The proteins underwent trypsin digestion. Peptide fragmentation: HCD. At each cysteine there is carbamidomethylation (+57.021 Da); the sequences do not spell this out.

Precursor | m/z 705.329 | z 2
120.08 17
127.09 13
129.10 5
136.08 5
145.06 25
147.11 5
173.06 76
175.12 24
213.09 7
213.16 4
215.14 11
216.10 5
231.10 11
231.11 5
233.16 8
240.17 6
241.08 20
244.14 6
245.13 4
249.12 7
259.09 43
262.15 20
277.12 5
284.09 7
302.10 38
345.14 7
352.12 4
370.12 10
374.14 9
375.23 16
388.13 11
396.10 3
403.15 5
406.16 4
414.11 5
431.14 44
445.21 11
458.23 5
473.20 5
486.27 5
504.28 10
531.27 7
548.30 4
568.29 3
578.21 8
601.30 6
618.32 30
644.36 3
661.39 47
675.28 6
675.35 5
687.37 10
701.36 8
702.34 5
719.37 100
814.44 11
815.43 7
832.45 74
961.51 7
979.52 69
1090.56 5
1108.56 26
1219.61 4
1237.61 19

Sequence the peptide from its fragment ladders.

Given a precursor m/z of 705.329 and a charge of 2+, the neutral mass equals 1408.643 Da.

y series (read from the C-terminus; start 19.018, water plus a proton):
y1 175.12: +156.10 = R
y2 262.15: +87.03 = S
y3 375.23: +113.08 = L/I
y4 504.28: +129.05 = E
y5 618.32: +114.04 = N
y6 719.37: +101.05 = T
y7 832.45: +113.08 = L/I
y8 979.52: +147.07 = F
y9 1108.56: +129.04 = E
y10 1237.61: +129.05 = E
Whole peptide (MH+) minus the last y ion: 172.04 = possibly D + G (order not shown)

b ladder, read from the N-terminal end, beginning with a proton (1.007):
b ion 173.06: +172.05 = possibly D + G (order not shown)
b ion 302.10: +129.04 = E
b ion 431.14: +129.04 = E
b ion 578.21: +147.07 = F

So far the sequence reads (172.05 Da)EEFLTNELSR, with masses in place of the unread parts. Read L as L or I.

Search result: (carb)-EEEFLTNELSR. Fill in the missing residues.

The gap of 172.05 is (carb)-E, calculated 172.048.
The peptide's calculated mass is 1408.647 Da.

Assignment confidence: 99%
Fragment assignments:
120.08 → immonium F
145.06 → a_1
173.06 → b_1
175.12 → y_1
215.14 → internal LT
216.10 → internal TN
231.10 → internal EE-CO
241.08 → internal EE-H2O
244.14 → y_2-H2O
245.13 → y_2-NH3
249.12 → internal EF-CO
259.09 → internal EE
262.15 → y_2
277.12 → internal EF
284.09 → b_2-H2O
302.10 → b_2
345.14 → internal TNE
375.23 → y_3
403.15 → a_3
406.16 → internal EEF
431.14 → b_3
458.23 → internal LTNE
486.27 → y_4-H2O
504.28 → y_4
578.21 → b_4
601.30 → y_5-NH3
618.32 → y_5
701.36 → y_6-H2O
702.34 → y_6-NH3
719.37 → y_6
814.44 → y_7-H2O
815.43 → y_7-NH3
832.45 → y_7
961.51 → y_8-H2O
979.52 → y_8
1108.56 → y_9
1219.61 → y_10-H2O
1237.61 → y_10